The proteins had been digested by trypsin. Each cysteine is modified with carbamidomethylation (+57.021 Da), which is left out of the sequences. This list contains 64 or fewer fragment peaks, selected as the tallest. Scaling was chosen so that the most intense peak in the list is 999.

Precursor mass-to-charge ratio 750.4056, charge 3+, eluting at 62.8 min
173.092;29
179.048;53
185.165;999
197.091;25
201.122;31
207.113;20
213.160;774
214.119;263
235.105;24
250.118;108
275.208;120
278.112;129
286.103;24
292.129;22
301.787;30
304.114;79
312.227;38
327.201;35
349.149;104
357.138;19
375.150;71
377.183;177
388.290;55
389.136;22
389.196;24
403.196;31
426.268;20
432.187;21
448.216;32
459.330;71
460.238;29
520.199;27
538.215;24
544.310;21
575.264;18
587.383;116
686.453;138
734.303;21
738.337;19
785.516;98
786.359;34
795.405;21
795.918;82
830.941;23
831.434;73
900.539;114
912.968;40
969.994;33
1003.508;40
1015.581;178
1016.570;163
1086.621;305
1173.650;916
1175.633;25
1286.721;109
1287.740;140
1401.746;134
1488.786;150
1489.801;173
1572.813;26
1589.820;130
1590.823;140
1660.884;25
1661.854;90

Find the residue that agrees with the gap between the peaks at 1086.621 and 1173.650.
Observed 87.029, residue mass 87.032, matched to serine (S).

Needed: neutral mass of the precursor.
Computed: 2248.195 Da. Method: (m/z − 1.00728) × 3.

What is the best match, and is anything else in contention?
1) VIVNYATSDISAN[+0.9840]DVVQAIKK (confidence 99%)

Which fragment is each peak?
275.208 y2 +KK
388.290 y3 +I
459.330 y4 +A
587.383 y5 +Q
686.453 y6 +V
785.516 y7 +V
900.539 y8 +D
1015.581 y9 +N[+0.9840]
1086.621 y10 +A
1173.650 y11 +S
1286.721 y12 +I
1401.746 y13 +D
1488.786 y14 +S
1589.820 y15 +T
1660.884 y16 +A
830.941 y16^2+
213.160 b2 +VI
312.227 b3 +V
426.268 b4 +N
1572.813 y15-NH3
831.434 b8-NH3
185.165 a2
173.092 int(AT)
201.122 int(IS)
207.113 int(YA-CO)
214.119 int(VN)
235.105 int(YA)
250.118 int(NY-CO)
278.112 int(NY)
286.103 int(TSD-H2O)
304.114 int(TSD)
327.201 int(IVN)
349.149 int(NYA)
375.150 int(ATSD)
377.183 int(VNY)
448.216 int(VNYA)
1489.801 y14 iso1
1590.823 y15 iso1

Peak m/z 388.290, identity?
The m/z 388.290 peak is y3, meaning the last 3 residues (IKK), charge 1+.